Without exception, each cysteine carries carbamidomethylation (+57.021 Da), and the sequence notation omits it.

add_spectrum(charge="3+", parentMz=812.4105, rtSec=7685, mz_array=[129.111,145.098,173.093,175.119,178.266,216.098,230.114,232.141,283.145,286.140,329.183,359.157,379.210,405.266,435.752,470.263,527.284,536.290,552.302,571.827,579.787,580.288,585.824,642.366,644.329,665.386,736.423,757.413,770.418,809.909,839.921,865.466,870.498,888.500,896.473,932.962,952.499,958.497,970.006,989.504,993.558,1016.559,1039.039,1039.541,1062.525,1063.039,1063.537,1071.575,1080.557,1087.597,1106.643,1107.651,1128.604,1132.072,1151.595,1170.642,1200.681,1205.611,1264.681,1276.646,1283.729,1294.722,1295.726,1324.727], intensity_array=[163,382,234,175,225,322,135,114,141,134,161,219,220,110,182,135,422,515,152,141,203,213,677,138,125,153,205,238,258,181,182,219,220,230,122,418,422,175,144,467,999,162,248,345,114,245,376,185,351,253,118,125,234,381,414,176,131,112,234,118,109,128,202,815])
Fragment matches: 175.12 = y1 +R; 770.42 = y7; 958.50 = y9 +ST; 1071.58 = y10 +L; 536.29 = y10^2+; 1128.60 = y11 +G; 1324.73 = y13 +PV; 839.92 = y16^2+ +CGH; 932.96 = y17^2+ +W; 989.50 = y18^2+ +L; 1039.04 = y19^2+ +V; 1132.07 = y21^2+ +GE; 173.09 = b2 +TA; 230.11 = b3 +G; 359.16 = b4 +E; 527.28 = y10-18^2+; 145.10 = a2; 286.14 = GEV internal; 1039.54 = y19^2+ isotope
Proposed peptides:
#1 TAGEVLWCGHPVGLSTPNEAIAR, probability 99%
Modifications: only the fixed ones
Error: +1.4 ppm
Taxon: Rhizobium etli
Observed mass: 2434.210 Da
Order not fixed by the main ion series: T1-A2, C8-H10, P11-V12, S15-T16, P17-A22

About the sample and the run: The sample derives from Rhizobium etli CFN 42. Experimental condition: strain: CFN42; material: free-living cells; setting: free-living culture; time: 6 h growth; medium: minimal medium with ammonium chloride and succinate. The digesting enzyme was trypsin. Instrument used: LTQ. Fragmentation used: HCD.